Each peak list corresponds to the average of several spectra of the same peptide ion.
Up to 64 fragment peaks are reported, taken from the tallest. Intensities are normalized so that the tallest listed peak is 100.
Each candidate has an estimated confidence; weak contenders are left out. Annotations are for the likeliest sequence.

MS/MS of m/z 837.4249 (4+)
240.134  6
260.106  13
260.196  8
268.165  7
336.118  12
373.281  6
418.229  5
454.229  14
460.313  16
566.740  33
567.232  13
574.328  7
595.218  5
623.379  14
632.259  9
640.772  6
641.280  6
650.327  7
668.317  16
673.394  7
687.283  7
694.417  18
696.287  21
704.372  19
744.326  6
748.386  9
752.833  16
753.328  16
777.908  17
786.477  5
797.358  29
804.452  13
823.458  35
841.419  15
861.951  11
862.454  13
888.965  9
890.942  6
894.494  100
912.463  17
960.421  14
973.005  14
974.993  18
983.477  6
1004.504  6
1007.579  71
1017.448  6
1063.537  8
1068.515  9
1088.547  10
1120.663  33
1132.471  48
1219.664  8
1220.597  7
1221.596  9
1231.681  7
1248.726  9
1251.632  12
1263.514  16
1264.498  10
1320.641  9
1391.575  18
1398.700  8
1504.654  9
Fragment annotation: none made
Proposed sequence: none found

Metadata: This sample is of Escherichia coli origin. Fragmentation method: HCD.